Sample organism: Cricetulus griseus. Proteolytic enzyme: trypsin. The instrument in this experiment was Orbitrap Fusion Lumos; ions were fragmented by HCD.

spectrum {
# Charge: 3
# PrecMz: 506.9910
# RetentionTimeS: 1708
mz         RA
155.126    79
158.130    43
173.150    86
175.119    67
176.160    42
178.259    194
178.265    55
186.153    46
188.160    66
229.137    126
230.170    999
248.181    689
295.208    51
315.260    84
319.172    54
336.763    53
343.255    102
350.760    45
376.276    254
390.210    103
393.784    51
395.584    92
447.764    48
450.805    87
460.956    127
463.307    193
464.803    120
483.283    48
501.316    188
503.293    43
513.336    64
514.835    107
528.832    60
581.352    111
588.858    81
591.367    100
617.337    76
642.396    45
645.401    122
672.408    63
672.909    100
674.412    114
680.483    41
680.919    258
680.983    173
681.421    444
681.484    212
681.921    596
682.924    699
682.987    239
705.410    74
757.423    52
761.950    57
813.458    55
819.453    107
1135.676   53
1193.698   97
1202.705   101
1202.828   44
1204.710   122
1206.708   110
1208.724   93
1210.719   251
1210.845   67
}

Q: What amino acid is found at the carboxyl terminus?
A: K = lysine.

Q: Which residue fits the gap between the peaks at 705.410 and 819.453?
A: Between the peaks lies a gap of 114.043, matching asparagine (N), for which the residue mass is 114.043.

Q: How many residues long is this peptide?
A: Length: 7 residues.

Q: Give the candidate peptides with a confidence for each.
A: [TMT6plex]-LK[TMT6plex]NNQSK[TMT6plex]
Confidence: very strong

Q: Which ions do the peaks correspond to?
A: 376.276 -> y1 | 463.307 -> y2 | 591.367 -> y3 | 705.410 -> y4 | 819.453 -> y5 | 588.858 -> y6^2 | 343.255 -> b1 | 350.760 -> b2^2 | 464.803 -> b4^2 | 528.832 -> b5^2 | 315.260 -> a1 | 501.316 -> precursor-NH3^3 | 230.170 -> whole tag

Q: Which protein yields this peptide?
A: Chromodomain-helicase-DNA-binding protein 5 isoform X1 (Chd5, A0A9J7F909), residues 834 to 840; it is shared, with other genes numbering 8.

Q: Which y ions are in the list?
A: y1, y2, y3, y4, y5 and y6.

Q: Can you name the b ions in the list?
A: b1, b2, b4 and b5.